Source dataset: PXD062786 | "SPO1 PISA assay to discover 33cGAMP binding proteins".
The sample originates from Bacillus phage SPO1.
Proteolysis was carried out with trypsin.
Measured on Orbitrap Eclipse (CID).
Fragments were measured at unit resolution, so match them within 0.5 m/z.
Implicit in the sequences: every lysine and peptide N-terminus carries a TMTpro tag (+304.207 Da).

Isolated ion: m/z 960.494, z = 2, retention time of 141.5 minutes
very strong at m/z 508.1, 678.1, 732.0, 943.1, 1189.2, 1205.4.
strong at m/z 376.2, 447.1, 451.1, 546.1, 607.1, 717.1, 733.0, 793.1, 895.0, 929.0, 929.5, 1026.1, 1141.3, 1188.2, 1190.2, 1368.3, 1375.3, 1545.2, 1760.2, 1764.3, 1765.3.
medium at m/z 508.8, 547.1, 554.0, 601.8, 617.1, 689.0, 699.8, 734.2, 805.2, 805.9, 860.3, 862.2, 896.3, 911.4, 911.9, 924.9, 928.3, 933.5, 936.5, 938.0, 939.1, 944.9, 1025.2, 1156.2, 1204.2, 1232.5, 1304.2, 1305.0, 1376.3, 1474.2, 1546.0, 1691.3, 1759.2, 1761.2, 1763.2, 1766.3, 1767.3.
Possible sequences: {"AAVADYPYLSNFER": "probable, 95%"}
Mods: only the fixed ones
Elemental formula: C82[13C]7H131N19[15N]2O26
Theoretical neutral mass: 1918.9750 Da
Matched intensity: 21%
Precursor neutral mass: 1918.973 Da
Residues whose order the peaks leave open: Y8-N11, F12-R14
Peak annotations:
732.0,b5
733.0,b5 isotope
1188.2,y9
451.1,y3
447.1,b2
376.2,b1
546.1,b3
617.1,b4
911.4,y7-NH3
1025.2,y8
928.3,y7